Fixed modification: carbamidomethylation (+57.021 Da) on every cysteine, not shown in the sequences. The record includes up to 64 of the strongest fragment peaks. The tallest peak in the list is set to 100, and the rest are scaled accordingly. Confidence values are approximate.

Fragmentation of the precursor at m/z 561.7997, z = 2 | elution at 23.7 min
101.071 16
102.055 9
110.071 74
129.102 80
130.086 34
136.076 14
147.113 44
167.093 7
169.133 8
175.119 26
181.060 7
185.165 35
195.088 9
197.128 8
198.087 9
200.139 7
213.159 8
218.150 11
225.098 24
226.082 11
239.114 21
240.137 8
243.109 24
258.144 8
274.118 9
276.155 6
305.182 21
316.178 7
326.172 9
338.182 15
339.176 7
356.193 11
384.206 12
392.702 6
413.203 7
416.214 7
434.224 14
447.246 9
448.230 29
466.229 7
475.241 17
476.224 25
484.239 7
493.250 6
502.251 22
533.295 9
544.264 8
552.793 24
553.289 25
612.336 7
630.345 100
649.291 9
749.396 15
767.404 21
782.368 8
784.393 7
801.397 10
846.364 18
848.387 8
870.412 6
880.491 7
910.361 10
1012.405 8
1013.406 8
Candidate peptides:
1) QNIHPVESAK: confident, 99%
Modified residues: none
Monoisotopic mass: 1121.5829 Da
Error: +1.7 ppm
Matched intensity: 67%
Bonds covered: 8 of 9
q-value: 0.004
Protein: Nucleobindin-2 (NUCB2, P80303)
Organism: Homo sapiens
Stretches of unproven order: Q1-N2
Fragment matches:
101.071 16 a1
102.055 9 immonium E
110.071 74 immonium H
129.102 80 y1-H2O
130.086 34 y1-NH3
136.076 14 ?
147.113 44 y1
167.093 7 ?
169.133 8 internal PV-CO
175.119 26 ?
181.060 7 ?
185.165 35 ?
195.088 9 ?
197.128 8 internal PV
198.087 9 ?
200.139 7 y2-H2O
213.159 8 ?
218.150 11 y2
225.098 24 b2-H2O
226.082 11 b2-NH3
239.114 21 ?
240.137 8 ?
243.109 24 b2
258.144 8 y5-H2O++
274.118 9 ?
276.155 6 ?
305.182 21 y3
316.178 7 ?
326.172 9 internal PVE
338.182 15 b3-H2O
339.176 7 ?
356.193 11 b3
384.206 12 y7++
392.702 6 ?
413.203 7 internal PVES
416.214 7 y4-H2O
434.224 14 y4
447.246 9 ?
448.230 29 ?
466.229 7 ?
475.241 17 b4-H2O
476.224 25 b4-NH3
484.239 7 internal PVESA
493.250 6 b4
502.251 22 ?
533.295 9 y5
544.264 8 ?
552.793 24 parent-H2O++
553.289 25 parent-NH3++
612.336 7 y6-H2O
630.345 100 y6
649.291 9 ?
749.396 15 y7-H2O
767.404 21 y7
782.368 8 ?
784.393 7 ?
801.397 10 ?
846.364 18 ?
848.387 8 ?
870.412 6 ?
880.491 7 y8
910.361 10 ?
1012.405 8 ?
1013.406 8 ?

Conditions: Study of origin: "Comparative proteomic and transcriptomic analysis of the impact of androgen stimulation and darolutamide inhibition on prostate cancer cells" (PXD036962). The sample under study is from Homo sapiens. Recorded for this sample: strain: VCaP; material: prostate cancer cell line. Digestion protease: trypsin. Peptides were fragmented with HCD and the spectra were recorded on Q Exactive Plus.